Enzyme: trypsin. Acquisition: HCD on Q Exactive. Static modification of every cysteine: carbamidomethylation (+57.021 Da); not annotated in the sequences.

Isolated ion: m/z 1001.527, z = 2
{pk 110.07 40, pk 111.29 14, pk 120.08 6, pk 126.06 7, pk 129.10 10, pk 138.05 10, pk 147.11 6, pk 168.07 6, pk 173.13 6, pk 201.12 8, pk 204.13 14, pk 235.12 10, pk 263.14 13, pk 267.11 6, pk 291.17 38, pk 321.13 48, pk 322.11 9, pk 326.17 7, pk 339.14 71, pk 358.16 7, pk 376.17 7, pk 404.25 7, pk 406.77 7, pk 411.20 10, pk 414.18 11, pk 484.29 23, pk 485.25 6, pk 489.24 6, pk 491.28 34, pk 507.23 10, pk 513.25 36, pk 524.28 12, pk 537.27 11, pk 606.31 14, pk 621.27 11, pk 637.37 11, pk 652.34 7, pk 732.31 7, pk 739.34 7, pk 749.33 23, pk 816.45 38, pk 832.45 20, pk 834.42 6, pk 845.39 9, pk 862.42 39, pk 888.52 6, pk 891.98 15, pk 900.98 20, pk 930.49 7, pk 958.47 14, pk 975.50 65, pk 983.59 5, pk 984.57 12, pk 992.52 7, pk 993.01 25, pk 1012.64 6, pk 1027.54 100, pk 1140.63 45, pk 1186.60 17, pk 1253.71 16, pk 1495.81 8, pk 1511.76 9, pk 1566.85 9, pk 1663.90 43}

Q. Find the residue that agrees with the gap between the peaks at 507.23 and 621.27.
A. Peak-to-peak difference 114.04; matches asparagine (N), residue mass 114.04.

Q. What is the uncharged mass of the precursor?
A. The value is 2001.039 Da, the product of (m/z − 1.00728) and 2.

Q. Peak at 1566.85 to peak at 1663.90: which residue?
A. The gap amounts to 97.05; the matching residue is proline (P) at residue mass 97.05.

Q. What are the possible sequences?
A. SNHPANQILPNPLDSISGK
ID confidence: 99%

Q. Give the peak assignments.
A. 110.07 (imm H) | 129.10 (y1-H2O) | 147.11 (y1) | 173.13 (SI-CO internal) | 201.12 (SI internal) | 204.13 (y2) | 235.12 (HP internal) | 291.17 (y3) | 321.13 (b3-H2O) | 322.11 (b3-NH3) | 326.17 (PLD internal) | 339.14 (b3) | 404.25 (y4) | 411.20 (PANQ internal) | 491.28 (y5) | 507.23 (b5) | 524.28 (PANQI internal) | 537.27 (PNPLD internal) | 606.31 (y6) | 621.27 (b6) | 637.37 (PANQIL internal) | 732.31 (b7-NH3) | 749.33 (b7) | 816.45 (y8) | 832.45 (y16 2+) | 834.42 (a8) | 845.39 (b8-NH3) | 862.42 (b8) | 891.98 (y17-H2O 2+) | 900.98 (y17 2+) | 930.49 (y9) | 958.47 (b9-NH3) | 975.50 (b9) | 992.52 (parent-H2O 2+) | 993.01 (parent-NH3 2+) | 1027.54 (y10) | 1140.63 (y11) | 1186.60 (b11) | 1253.71 (y12) | 1495.81 (y14) | 1511.76 (b14) | 1566.85 (y15) | 1663.90 (y16)

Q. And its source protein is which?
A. ABC transporter substrate-binding protein (JBJ86_14380, A0AAN5T1Y5), residues 237 to 255 (shared; other genes: 1).